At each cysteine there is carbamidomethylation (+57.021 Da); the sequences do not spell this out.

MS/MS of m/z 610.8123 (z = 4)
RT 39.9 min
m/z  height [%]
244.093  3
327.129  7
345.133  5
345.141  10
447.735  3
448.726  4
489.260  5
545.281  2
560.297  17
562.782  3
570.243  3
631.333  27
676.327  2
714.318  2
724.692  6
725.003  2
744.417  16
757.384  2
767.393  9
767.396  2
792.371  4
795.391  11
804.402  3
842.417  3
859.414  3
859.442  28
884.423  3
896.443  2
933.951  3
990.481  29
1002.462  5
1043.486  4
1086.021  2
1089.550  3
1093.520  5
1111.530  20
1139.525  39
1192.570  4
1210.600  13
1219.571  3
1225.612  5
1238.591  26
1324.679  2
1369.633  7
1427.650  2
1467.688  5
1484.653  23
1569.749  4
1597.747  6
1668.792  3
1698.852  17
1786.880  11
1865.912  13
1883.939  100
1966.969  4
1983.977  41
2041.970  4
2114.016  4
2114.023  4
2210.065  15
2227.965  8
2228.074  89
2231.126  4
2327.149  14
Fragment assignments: [(489.260, "y(3)"), (560.297, "y(4)"), (631.333, "y(5)"), (744.417, "y(6)"), (859.442, "y(7)"), (990.481, "y(8)"), (1089.550, "y(9)"), (545.281, "y(9)^2+"), (1786.880, "y(15)"), (1883.939, "y(16)"), (2114.023, "y(18)"), (1086.021, "y(19)^2+"), (2228.074, "y(20)"), (2327.149, "y(21)"), (842.417, "y(7)-NH3"), (1865.912, "y(16)-H2O"), (933.951, "y(16)-NH3^2+"), (1966.969, "y(17)-H2O"), (2210.065, "y(20)-H2O"), (896.443, "b(17)-H2O^2+"), (244.093, "GGE internal"), (345.141, "GGET internal")]
Best hit: LVGGETPSPRYGHVMDIAAQRW - very strong
PTMs: none | Formula: C108H166N32O31S | Share of listed intensity explained: 55% | Bonds covered: 13 of 21 | Precursor neutral mass: 2439.220 Da | Order not shown by the fragments: E5-T6, S8-H13, Q20-W22

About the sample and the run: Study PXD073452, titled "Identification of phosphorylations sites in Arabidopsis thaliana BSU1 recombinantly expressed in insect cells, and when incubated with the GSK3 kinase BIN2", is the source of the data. The specimen is from Arabidopsis thaliana. Enzymatic digestion was performed using chymotrypsin.